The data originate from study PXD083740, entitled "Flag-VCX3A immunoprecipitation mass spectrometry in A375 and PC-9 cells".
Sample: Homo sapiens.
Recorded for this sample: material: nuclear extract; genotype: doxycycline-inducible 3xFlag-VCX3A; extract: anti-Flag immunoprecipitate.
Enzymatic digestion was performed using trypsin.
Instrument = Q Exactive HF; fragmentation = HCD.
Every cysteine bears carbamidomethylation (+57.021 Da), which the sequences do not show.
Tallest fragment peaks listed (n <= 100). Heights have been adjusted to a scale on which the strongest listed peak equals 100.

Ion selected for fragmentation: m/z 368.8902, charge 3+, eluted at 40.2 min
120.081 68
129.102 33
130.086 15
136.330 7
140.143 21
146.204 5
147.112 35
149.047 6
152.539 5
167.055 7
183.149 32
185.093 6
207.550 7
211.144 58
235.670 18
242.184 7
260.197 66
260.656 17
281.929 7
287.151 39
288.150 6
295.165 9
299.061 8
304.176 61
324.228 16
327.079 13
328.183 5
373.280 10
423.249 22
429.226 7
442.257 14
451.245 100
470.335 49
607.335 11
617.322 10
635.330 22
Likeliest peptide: FRFPSPILK
Estimated probability: 99%
Formula: C55H85N13O11; Calculated monoisotopic mass: 1103.6492 Da; Precursor mass error: -0.3 ppm; Backbone bonds with an ion: 6 of 8; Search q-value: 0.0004; Protein's organism: Homo sapiens; Observed mass: 1103.649 Da
Peaks accounted for:
120.081 → immonium F
129.102 → y1-H2O
130.086 → y1-NH3
147.112 → y1
183.149 → internal PI-CO
185.093 → internal PS
211.144 → internal PI
235.670 → y4(2+)
242.184 → y2-H2O
260.197 → y2
287.151 → b2-NH3
304.176 → b2
324.228 → internal PIL
373.280 → y3
423.249 → a3
451.245 → b3
470.335 → y4
607.335 → a5
617.322 → b5-H2O
635.330 → b5